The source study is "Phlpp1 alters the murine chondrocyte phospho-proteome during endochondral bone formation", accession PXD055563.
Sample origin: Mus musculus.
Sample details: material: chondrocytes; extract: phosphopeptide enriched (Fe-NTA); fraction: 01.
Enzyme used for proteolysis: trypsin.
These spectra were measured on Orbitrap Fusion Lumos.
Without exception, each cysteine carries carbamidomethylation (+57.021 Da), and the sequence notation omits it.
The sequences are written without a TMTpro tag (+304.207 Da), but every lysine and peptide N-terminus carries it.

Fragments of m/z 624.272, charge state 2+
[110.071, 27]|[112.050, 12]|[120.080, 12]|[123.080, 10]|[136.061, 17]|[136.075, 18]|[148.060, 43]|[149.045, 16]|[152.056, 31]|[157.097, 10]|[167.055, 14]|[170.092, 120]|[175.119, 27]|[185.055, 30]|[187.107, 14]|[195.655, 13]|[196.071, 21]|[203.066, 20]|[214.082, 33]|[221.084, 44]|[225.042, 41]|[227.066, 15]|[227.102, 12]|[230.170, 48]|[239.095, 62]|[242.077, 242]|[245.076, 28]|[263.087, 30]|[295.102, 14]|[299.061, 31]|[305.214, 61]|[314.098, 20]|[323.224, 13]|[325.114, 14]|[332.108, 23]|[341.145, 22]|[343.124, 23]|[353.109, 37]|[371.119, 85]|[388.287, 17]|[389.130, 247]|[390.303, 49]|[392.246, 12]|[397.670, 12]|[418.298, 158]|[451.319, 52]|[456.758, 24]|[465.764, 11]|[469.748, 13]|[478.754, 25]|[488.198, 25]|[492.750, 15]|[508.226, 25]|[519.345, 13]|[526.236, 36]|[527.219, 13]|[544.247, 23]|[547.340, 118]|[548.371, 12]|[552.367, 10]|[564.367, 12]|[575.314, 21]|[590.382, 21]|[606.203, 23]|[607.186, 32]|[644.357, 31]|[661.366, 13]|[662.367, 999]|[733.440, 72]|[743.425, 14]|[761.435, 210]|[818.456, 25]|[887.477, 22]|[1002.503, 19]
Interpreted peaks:
ion	m/z
y1+	148.060
y2+	263.087
b1+	418.298
b2+	547.340
b3+	662.367
b4+	761.435
b5+	818.456
y2-H2O+	245.076
y3-H3PO4+	332.108
y4-H3PO4+	389.130
y5-H3PO4+	488.198
b3-H2O+	644.357
b4-H2O+	743.425
b6-H3PO4+	887.477
b7-H3PO4+	1002.503
a1+	390.303
a2+	519.345
a4+	733.440
int. VG	157.097
cleaved tag	305.214
Possible sequences:
- IEDVGS(+79.97)DE (almost certain)
Chemical formula: C42[13C]7H80N9[15N]2O24P | Cleavage: one end was not made by the enzyme | Order taken from the database: none